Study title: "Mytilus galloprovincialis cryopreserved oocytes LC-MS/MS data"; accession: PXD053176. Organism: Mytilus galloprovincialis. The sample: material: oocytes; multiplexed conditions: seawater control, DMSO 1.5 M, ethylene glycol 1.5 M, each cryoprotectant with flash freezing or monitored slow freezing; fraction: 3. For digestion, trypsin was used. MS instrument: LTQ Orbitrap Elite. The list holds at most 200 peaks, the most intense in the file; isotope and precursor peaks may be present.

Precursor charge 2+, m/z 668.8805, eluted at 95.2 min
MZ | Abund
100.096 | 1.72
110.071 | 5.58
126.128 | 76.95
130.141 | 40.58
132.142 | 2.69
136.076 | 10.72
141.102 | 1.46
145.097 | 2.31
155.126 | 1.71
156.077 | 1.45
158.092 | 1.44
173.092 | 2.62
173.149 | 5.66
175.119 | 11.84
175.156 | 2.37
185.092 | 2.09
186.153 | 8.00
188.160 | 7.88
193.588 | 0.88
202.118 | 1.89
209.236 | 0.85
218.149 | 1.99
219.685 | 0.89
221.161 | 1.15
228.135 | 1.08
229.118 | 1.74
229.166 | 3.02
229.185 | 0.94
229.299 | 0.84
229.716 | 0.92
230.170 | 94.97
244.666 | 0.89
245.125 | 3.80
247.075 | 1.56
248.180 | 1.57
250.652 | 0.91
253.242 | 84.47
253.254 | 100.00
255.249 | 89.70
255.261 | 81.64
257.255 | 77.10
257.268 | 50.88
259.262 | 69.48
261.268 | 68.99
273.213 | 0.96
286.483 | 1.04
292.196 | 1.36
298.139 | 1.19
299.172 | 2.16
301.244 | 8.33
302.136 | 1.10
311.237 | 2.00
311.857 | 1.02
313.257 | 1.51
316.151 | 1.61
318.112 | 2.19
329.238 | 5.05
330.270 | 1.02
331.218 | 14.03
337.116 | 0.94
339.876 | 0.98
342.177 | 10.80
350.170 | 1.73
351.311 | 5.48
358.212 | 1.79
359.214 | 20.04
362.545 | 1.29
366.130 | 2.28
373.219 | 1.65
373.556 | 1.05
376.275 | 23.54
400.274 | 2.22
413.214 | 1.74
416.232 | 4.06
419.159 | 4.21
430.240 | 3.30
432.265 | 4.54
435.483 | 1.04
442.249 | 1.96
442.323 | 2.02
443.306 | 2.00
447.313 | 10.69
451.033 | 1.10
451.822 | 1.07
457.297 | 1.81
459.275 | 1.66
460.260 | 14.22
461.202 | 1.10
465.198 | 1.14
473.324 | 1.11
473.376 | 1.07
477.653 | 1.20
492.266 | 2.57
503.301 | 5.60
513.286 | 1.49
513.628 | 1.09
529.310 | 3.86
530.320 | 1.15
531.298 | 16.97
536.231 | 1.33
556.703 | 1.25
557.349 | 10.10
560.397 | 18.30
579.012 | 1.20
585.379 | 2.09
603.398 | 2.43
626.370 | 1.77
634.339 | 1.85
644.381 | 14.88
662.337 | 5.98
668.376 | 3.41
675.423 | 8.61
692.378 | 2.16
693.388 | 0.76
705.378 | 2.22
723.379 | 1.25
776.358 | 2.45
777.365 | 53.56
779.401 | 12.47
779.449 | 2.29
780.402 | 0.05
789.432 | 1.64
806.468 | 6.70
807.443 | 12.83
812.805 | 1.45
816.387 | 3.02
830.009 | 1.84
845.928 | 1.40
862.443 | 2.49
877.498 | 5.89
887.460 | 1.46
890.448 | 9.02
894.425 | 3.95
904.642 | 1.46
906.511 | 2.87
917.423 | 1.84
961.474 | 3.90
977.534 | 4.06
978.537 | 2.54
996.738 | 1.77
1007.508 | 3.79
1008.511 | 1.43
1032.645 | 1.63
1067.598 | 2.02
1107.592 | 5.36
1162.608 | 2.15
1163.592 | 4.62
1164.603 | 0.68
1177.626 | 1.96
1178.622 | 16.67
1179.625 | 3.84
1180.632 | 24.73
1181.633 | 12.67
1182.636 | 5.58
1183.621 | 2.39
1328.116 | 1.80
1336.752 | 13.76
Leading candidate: (+229.16)-ETAMDLAK(+229.16)
Confidence in the match: 99%
Precursor mass error: -0.7 ppm
Intensity explained: 31%
Bonds covered: 7 of 7
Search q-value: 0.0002
From protein: Uncharacterized protein (MGAL_10B083027, A0A8B6GMW0)
Location: 53-60
Residues the ladder does not order: none
Ions assigned:
- 230.17: whole tag
- 126.13: reporter ion
- 777.37: b5
- 130.14: reporter ion
- 376.28: y1
- 359.21: b1
- 560.40: y3
- 531.30: b3
- 460.26: b2
- 331.22: a1
- 1336.75: parent
- 447.31: y2
- 890.45: b6
- 675.42: y4
- 806.47: y5
- 662.34: b4
- 877.50: y6
- 503.30: a3
- 432.27: a2
- 442.25: b2-18
- 634.34: a4
- 789.43: y5-17
- 513.29: b3-18
Another precursor seems to contribute: (+229.16)-VIDSYVAPSR (2+), giving y1 175.12, y4 430.24, b2 442.32, y5 529.31, b3 557.35, b4 644.38, y7 779.40, b5 807.44, y8 894.43, b6 906.51, y9 1007.51